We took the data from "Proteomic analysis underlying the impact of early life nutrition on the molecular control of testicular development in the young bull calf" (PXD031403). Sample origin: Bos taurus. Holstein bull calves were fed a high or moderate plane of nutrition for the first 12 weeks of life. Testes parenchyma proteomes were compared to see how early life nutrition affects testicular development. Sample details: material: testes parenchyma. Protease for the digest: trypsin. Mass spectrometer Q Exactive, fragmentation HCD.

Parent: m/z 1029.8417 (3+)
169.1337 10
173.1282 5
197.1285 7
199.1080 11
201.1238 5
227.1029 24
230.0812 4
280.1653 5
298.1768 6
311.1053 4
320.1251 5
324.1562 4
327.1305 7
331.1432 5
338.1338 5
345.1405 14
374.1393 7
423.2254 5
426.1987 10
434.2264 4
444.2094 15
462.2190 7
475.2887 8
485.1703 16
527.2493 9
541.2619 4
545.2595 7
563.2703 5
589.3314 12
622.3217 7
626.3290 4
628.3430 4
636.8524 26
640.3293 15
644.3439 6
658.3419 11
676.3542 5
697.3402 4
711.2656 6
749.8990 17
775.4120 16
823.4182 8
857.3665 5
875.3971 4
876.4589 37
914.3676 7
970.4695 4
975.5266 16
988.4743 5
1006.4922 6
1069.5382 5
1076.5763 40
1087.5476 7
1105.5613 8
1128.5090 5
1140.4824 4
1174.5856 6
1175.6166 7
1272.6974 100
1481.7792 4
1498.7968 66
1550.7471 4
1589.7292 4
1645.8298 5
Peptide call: SSSTVTLGC(+57.02)LVSSYM(+15.99)PEPVTVTWNSGALK
Confidence in the match: almost certain
Chemical formula: C134H215N33O46S2; Calculated monoisotopic mass: 3086.4940 Da; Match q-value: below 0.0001; Residues the ladder does not order: S1-V5, G8-L10, S12-Y14, P16-E17, P18-V19, S25-K29
Explained peaks: 475.2887 (y5) | 589.3314 (y6 +N) | 775.4120 (y7 +W) | 876.4589 (y8 +T) | 975.5266 (y9 +V) | 1076.5763 (y10 +T) | 1272.6974 (y12 +PV) | 636.8524 (y12^2) | 1498.7968 (y14 +PE) | 749.8990 (y14^2) | 1645.8298 (y15 +M(+15.99)) | 823.4182 (y15^2) | 462.2190 (b5) | 563.2703 (b6 +T) | 676.3542 (b7 +L) | 1006.4922 (b10 +GC(+57.02)L) | 1105.5613 (b11 +V) | 1589.7292 (b15) | 628.3430 (y12-NH3^2) | 1481.7792 (y14-NH3) | 345.1405 (b4-H2O) | 444.2094 (b5-H2O) | 545.2595 (b6-H2O) | 658.3419 (b7-H2O) | 875.3971 (b9-H2O) | 988.4743 (b10-H2O) | 1087.5476 (b11-H2O) | 1174.5856 (b12-H2O) | 434.2264 (a5) | 169.1337 (int(PV-CO)) | 173.1282 (int(TV-CO)) | 197.1285 (int(PV)) | 199.1080 (int(PE-CO)) | 201.1238 (int(TV)) | 227.1029 (int(PE)) | 280.1653 (int(PVT-H2O)) | 298.1768 (int(PVT)) | 311.1053 (int(YM(+15.99))) | 320.1251 (int(SSY-H2O)) | 324.1562 (int(PEP)) | 331.1432 (int(LGC(+57.02))) | 338.1338 (int(SSY)) | 374.1393 (int(M(+15.99)PE)) | 423.2254 (int(PEPV)) | 485.1703 (int(SSYM(+15.99)))